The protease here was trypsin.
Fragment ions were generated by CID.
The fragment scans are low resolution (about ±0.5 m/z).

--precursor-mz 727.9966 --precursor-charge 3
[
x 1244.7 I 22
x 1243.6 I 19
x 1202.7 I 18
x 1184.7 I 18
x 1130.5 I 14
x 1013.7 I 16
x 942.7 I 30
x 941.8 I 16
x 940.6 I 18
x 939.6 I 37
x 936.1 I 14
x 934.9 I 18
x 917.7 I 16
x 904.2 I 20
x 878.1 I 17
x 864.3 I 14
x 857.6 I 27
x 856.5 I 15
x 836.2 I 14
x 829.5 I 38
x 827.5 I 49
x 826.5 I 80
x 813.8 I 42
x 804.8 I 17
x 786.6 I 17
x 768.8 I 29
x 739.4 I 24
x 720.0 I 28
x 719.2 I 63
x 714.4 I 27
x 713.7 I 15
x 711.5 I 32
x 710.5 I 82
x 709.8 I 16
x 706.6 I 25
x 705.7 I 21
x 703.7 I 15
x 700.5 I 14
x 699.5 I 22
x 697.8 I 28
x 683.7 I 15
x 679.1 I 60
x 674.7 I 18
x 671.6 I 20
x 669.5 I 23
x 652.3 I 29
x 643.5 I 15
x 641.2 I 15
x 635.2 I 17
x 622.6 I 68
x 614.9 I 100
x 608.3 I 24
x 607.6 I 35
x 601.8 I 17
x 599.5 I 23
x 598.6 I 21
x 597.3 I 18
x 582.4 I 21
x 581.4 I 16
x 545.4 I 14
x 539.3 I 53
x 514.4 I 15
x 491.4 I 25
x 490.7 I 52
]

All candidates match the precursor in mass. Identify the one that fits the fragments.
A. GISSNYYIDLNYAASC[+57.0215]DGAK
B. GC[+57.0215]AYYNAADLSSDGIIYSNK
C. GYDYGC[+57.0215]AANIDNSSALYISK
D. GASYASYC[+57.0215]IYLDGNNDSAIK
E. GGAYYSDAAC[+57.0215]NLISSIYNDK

GGAYYSDAAC[+57.0215]NLISSIYNDK, candidate E.

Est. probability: 99%
Matched peaks:
y4	539.3
b12^2+	622.6
y5	652.3
b13^2+	679.1
y12^2+	699.5
b7	714.4
y6	739.4
y7	826.5
y7 isotope	827.5
y15^2+	836.2
b17^2+	904.2
y16^2+	917.7
y8	939.6
y8 isotope	940.6
b11	1130.5
b12	1243.6